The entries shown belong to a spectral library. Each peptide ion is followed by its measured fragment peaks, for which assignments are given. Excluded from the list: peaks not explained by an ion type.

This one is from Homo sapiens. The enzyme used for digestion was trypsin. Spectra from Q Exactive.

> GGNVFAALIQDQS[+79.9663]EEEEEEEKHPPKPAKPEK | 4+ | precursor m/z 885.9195
373.211	10 = y3+
403.237	8 = internal FAAL
458.198	5 = b5-NH3+
475.233	5 = b5+
496.300	15 = y9++
529.247	5 = b6-NH3+
546.269	4 = b6+
564.825	5 = y10++
600.279	5 = b7-NH3+
619.395	5 = internal PPKPAK
669.391	10 = y6+
713.360	5 = b8-NH3+
730.388	5 = b8+
822.431	5 = y14++
937.761	9 = y23+++
951.482	11 = y16++
973.585	8 = y9-H2O+
975.453	4 = y24+++
991.596	52 = y9+
999.134	4 = y25+++
1006.991	5 = y17-H2O++
1016.007	10 = y17++
1080.527	13 = y18++
1115.032	29 = y19-H3PO4++
1128.652	7 = y10+
1164.033	12 = y19++
1179.073	26 = y20-H3PO4++
1219.545	22 = y20-NH3++
1236.578	100 = y21-H3PO4++
1276.563	7 = y21-H2O++
1285.571	25 = y21++
1300.608	55 = y22-H3PO4++
1341.084	33 = y22-NH3++
1357.148	65 = y23-H3PO4++
1406.145	18 = y23++
1413.693	12 = y24-H3PO4++
Certainty: almost certain